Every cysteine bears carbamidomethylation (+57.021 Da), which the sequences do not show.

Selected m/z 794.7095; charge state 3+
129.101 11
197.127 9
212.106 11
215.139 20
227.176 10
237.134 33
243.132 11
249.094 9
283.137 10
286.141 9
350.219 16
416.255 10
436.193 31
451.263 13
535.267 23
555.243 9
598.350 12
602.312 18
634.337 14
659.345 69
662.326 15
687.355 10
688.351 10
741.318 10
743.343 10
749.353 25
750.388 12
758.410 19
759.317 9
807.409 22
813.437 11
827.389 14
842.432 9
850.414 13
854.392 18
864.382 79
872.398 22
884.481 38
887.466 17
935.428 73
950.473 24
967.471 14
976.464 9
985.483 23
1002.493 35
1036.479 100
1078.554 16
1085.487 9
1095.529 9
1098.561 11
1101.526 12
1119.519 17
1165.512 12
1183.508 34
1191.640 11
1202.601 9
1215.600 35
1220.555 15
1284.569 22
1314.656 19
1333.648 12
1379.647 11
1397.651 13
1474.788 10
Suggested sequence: ELTNDGELILTM[+15.9949]TADDVVCTR
Probability: 0.99
Runners-up: none found
Modified residues: oxidation on M12
Molecular formula: C97H164N26O39S2
Calculated monoisotopic mass: 2381.1090 Da
Precursor error: -1.0 ppm
Matched intensity: 49%
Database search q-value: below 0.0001
From protein: Cellular retinoic acid-binding protein 2 (CRABP2, P29373)
Location: 113-133
Taxon: Homo sapiens
Stretches of unproven order: E1-L2, T3-E7, C19-R21
Fragment ions: 215.139 (a2), 227.176 (internal LI), 243.132 (b2), 436.193 (y3), 535.267 (y4), 555.243 (b5-H2O), 634.337 (y5), 741.318 (b7-H2O), 749.353 (y6), 759.317 (b7), 854.392 (b8-H2O), 864.382 (y7), 872.398 (b8), 935.428 (y8), 967.471 (b9-H2O), 985.483 (b9), 1036.479 (y9), 1098.561 (b10), 1165.512 (y10-H2O), 1183.508 (y10), 1220.555 (y11-CH4SO), 1284.569 (y11), 1333.648 (y12-CH4SO), 1379.647 (y12-H2O), 1397.651 (y12)

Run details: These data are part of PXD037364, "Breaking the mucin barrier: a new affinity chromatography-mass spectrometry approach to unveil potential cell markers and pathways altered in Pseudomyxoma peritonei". Species in the dataset: Homo sapiens and Trypanosoma cruzi cruzi. The enzyme used for digestion was trypsin. The measurements were made on TripleTOF 6600.